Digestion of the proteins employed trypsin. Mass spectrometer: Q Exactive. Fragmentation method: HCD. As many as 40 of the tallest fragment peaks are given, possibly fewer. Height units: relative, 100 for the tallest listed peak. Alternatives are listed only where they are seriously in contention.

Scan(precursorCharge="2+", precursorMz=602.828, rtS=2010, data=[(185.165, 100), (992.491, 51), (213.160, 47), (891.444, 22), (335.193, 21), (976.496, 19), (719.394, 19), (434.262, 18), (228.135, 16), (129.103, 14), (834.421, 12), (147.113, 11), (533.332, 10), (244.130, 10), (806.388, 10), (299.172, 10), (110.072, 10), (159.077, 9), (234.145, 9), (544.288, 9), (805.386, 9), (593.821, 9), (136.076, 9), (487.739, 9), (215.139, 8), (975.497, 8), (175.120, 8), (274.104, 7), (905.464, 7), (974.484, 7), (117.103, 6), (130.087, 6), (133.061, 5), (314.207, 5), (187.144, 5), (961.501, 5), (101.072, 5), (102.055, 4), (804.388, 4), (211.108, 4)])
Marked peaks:
  129.103 y1-18
  130.087 y1-17
  147.113 y1
  159.077 internal TG
  185.165 a2
  187.144 internal LT-28
  213.160 b2
  215.139 internal LT
  234.145 y2
  274.104 internal TGD
  314.207 b3
  335.193 y3
  434.262 y4
  487.739 y10-18^2
  533.332 y5
  544.288 y11-18^2
  593.821 precursor-18^2
  719.394 y7
  834.421 y8
  891.444 y9
  974.484 y10-18
  992.491 y10
Sequence: VLTGDN(deam)AVVTSK
Est. probability: 0.95
Other contenders: n/a
Modifications: deamidation on N6
Theoretical neutral mass: 1203.6347 Da
Intensity explained: 73%
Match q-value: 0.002
Measured neutral mass: 1203.641 Da